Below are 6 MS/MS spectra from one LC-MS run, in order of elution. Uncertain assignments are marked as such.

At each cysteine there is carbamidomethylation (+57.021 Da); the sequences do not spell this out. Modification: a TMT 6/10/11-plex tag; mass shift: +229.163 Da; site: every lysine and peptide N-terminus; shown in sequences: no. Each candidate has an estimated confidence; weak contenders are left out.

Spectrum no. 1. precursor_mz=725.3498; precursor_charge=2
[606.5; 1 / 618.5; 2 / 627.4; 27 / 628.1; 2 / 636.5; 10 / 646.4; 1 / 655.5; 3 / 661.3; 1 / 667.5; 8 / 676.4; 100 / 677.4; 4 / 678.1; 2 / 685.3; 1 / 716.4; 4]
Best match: RRS(+79.97)SAAS(+79.97)LGR 0.20 or RRSS(+79.97)AAS(+79.97)LGR 0.20 or RRS(+79.97)S(+79.97)AASLGR 0.15
Localization is not certain.
Precursor neutral mass: 1448.685 Da
Fragment annotation for the leading candidate:
676.4: precursor-H3PO4²⁺
716.4: precursor-H2O²⁺

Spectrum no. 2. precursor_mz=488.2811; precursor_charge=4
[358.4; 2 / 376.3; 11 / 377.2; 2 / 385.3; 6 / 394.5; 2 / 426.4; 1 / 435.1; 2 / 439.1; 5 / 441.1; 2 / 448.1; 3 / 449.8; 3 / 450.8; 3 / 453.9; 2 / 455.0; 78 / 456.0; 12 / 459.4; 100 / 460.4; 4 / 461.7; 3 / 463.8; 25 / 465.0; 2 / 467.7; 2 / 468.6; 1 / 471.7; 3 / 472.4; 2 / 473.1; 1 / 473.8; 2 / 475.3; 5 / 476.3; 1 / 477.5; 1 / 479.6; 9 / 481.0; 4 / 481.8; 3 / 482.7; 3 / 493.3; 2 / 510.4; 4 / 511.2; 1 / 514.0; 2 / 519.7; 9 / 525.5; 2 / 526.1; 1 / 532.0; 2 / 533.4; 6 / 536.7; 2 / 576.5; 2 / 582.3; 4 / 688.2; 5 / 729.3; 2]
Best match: QPPKSS(+79.97)PNTVK 0.85 or QPPKS(+79.97)SPNTVK 0.15
Localization is not certain.
PTMs: phosphorylation on S6 | Molecular formula: C75[13C]12H148N18[15N]3O26P | Source protein: Muscarinic acetylcholine receptor M1 (Chrm1, P12657) | Precursor neutral mass: 1949.095 Da
Fragment annotation for the leading candidate:
376.3: y1
475.3: y2
576.5: y3
533.4: b6-H3PO4²⁺
455.0: b2 or b4²⁺
463.8: precursor-H3PO4⁴⁺
377.2: y1 13C
476.3: y2 13C

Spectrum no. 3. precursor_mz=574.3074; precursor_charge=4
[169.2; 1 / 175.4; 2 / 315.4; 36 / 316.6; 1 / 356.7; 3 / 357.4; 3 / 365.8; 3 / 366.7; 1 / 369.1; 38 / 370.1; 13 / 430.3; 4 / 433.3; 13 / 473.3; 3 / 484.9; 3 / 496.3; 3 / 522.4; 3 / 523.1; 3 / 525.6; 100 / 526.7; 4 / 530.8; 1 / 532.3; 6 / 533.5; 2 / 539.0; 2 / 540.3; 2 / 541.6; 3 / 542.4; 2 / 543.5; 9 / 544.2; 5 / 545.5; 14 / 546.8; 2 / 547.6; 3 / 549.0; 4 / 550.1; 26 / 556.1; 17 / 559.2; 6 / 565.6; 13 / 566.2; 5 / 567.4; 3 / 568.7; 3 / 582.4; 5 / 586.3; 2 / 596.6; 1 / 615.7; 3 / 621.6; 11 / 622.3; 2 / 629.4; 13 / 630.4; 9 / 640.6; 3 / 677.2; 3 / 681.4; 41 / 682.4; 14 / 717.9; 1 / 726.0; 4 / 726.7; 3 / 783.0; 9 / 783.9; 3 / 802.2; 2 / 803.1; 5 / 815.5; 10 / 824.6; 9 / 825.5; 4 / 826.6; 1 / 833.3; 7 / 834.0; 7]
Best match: ARTAVGGGWVS(+79.97)GASVARQVR 0.50 or ARTAVGGGWVSGAS(+79.97)VARQVR 0.25 or ART(+79.97)AVGGGWVSGASVARQVR 0.10
Localization is not certain.
Source protein: Retinal guanylyl cyclase 1 (Gucy2e, P52785) | Precursor neutral mass: 2293.200 Da
Fragment annotation for the leading candidate:
815.5: y7
543.5: b9²⁺
315.4: b4²⁺ or y5²⁺
556.1: y10²⁺ or y16³⁺
629.4: y5 or b4
550.1: precursor-H3PO4⁴⁺

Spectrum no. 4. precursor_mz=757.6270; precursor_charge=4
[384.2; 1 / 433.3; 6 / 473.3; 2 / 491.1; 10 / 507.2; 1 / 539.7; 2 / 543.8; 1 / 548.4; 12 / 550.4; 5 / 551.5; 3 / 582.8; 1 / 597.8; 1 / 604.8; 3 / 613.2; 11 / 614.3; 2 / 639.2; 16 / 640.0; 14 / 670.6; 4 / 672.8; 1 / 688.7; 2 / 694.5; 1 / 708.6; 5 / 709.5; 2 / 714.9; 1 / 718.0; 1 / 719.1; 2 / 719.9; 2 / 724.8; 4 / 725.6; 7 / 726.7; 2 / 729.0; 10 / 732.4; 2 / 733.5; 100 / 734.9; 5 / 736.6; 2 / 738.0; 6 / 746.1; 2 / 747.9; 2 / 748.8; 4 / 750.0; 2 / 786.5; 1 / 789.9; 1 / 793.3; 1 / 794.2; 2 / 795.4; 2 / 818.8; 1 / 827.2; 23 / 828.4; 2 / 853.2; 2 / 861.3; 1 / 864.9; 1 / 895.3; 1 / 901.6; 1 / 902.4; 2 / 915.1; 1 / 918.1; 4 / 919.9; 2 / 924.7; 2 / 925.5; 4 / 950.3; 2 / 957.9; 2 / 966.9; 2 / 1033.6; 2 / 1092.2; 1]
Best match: KYDDDIS(+79.97)PSEDKDSDSSK 0.95
PTMs: phosphorylation on S7 | Molecular formula: C114[13C]16H208N25[15N]4O50P | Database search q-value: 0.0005 | Source protein: Kinesin light chain 1 (Klc1, O88447) | Precursor neutral mass: 3026.479 Da
Fragment annotation:
550.4: y3
613.2: y7²⁺
670.6: y8²⁺
734.9: y9²⁺
827.2: y11²⁺
433.3: b3²⁺
491.1: b4²⁺
548.4: b5²⁺
604.8: b6²⁺
918.1: y13-H3PO4²⁺
794.2: b15-H3PO4³⁺
639.2: b7-H3PO4²⁺ or y13-H2O³⁺
733.5: precursor-H3PO4⁴⁺

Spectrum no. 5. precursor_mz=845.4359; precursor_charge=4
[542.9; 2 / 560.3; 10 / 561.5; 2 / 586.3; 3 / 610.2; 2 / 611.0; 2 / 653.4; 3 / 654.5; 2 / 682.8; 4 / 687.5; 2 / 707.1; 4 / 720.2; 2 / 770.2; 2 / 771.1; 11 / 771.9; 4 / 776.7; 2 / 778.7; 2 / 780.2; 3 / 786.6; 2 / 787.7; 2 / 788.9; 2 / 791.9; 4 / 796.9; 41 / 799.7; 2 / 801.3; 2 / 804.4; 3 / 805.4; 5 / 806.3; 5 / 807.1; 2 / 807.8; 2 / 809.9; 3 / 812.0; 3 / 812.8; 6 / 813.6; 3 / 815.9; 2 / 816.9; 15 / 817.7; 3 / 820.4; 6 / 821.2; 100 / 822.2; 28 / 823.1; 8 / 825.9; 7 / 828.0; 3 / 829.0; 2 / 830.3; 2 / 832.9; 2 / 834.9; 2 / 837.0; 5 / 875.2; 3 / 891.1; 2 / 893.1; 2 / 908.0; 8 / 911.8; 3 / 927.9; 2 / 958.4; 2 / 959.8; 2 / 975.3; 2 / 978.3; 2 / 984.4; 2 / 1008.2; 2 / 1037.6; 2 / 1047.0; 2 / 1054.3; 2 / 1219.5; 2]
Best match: DKTESVTSGPLS(+79.97)PEGSPSKS(+79.97)PSK 0.45 or DKTESVTSGPLS(+79.97)PEGS(+79.97)PSKSPSK 0.20 or DKTESVTSGPLS(+79.97)PEGSPS(+79.97)KSPSK 0.05 or DKTESVTS(+79.97)GPLSPEGSPSKS(+79.97)PSK 0.05
Localization is not certain.
Precursor neutral mass: 3377.714 Da
Fragment annotation for the leading candidate:
560.3: y3
816.9: y19³⁺
771.1: y11-H3PO4²⁺
821.2: precursor-H3PO4⁴⁺
561.5: y3 13C

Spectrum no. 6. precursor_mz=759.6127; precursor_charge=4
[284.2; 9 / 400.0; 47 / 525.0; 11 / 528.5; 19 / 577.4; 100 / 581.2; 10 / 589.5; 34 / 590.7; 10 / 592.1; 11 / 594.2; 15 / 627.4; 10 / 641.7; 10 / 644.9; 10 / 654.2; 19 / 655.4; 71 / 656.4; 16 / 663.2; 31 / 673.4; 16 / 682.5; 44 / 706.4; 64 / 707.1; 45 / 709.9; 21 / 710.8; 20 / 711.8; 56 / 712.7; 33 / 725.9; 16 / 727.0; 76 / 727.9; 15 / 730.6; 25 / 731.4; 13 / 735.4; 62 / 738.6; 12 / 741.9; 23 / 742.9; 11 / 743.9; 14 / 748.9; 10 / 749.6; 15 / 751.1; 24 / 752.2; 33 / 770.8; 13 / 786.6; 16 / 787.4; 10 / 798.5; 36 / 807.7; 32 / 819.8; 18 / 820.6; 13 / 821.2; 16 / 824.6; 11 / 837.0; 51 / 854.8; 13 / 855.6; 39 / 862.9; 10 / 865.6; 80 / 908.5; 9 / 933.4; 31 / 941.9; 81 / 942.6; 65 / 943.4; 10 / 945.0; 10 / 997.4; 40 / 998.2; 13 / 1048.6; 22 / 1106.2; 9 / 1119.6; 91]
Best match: YNSPELDEEGYSIRPEEPGS(+79.97)TK 0.50 or YNSPELDEEGYSIRPEEPGST(+79.97)K 0.45
Localization is not certain.
Source protein: SH3-containing GRB2-like protein 3-interacting protein 1 (Sgip1, Q8VD37) | Precursor neutral mass: 3034.422 Da
Fragment annotation for the leading candidate:
798.5: y5
655.4: y9²⁺
711.8: y10²⁺
837.0: y12²⁺
865.6: y13²⁺
594.2: b3
933.4: b6
1048.6: b7
807.7: b12²⁺
941.9: b14²⁺
1119.6: b17²⁺
673.4: b4-H2O
577.4: y13³⁺ or y8²⁺
735.4: precursor-H3PO4⁴⁺

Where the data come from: The material is from Mus musculus. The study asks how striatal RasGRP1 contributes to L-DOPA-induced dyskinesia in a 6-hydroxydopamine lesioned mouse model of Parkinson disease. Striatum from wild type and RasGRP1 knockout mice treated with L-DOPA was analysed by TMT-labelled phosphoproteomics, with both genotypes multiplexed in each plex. Sample conditions: material: striatum; treatment: L-DOPA; extract: phosphopeptide enrichment (Fe-NTA). For digestion, trypsin was used. Spectra were acquired by CID fragmentation; the instrument was Orbitrap Fusion. Fragment tolerance: 0.5 m/z.